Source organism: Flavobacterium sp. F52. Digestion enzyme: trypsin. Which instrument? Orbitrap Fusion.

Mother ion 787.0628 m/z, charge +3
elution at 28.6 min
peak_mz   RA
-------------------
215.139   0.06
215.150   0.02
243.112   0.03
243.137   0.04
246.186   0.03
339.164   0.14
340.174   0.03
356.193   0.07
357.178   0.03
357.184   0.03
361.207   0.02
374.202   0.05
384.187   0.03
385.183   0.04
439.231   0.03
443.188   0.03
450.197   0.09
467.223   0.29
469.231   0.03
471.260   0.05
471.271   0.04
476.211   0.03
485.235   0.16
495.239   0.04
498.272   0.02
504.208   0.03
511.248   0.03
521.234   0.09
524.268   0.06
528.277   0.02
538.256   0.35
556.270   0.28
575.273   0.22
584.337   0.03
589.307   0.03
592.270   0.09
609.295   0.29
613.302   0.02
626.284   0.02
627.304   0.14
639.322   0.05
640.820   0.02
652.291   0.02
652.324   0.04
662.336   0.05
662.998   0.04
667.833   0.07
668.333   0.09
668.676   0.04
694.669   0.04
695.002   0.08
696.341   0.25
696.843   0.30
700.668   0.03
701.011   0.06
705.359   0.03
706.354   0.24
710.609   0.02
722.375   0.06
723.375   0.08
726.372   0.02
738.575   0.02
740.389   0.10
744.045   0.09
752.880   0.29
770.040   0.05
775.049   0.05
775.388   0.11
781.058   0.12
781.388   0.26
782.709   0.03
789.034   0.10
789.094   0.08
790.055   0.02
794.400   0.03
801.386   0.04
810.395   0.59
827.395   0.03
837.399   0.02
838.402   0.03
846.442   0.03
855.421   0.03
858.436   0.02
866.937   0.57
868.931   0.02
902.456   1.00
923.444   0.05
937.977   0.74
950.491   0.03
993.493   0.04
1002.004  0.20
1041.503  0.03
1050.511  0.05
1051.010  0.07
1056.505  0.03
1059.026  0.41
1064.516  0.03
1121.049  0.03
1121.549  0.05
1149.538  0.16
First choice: ELNQAAIDLGGKPEEAAQYDVK
Confidence in the match: very high
Close rivals: n/a
Precursor mass error: -1.6 ppm
Order taken from the database: P13-E14, D20-K22
Ion assignments:
m/z 361.21: y3
m/z 524.27: y4
m/z 652.32: y5
m/z 723.38: y6
m/z 794.40: y7
m/z 923.44: y8
m/z 1149.54: y10
m/z 575.27: y10 2+
m/z 639.32: y11 2+
m/z 667.83: y12 2+
m/z 696.34: y13 2+
m/z 752.88: y14 2+
m/z 810.40: y15 2+
m/z 866.94: y16 2+
m/z 902.46: y17 2+
m/z 937.98: y18 2+
m/z 1002.00: y19 2+
m/z 1059.03: y20 2+
m/z 706.35: y20 3+
m/z 744.05: y21 3+
m/z 243.14: b2
m/z 357.18: b3
m/z 485.24: b4
m/z 556.27: b5
m/z 627.30: b6
m/z 740.39: b7
m/z 855.42: b8
m/z 705.36: y6-H2O
m/z 801.39: y15-H2O 2+
m/z 858.44: y16-NH3 2+
m/z 993.49: y19-NH3 2+
m/z 1050.51: y20-NH3 2+
m/z 339.16: b3-H2O
m/z 467.22: b4-H2O
m/z 538.26: b5-H2O
m/z 609.30: b6-H2O
m/z 722.38: b7-H2O
m/z 837.40: b8-H2O
m/z 838.40: b8-NH3
m/z 950.49: b9-H2O
m/z 215.14: a2
m/z 528.28: a5
m/z 781.06: precursor-H2O 3+
m/z 781.39: precursor-NH3 3+
m/z 356.19: internal LNQ
m/z 385.18: internal NQAA
m/z 668.33: y12 2+ iso1
m/z 696.84: y13 2+ iso1
m/z 1051.01: y20-NH3 2+ iso1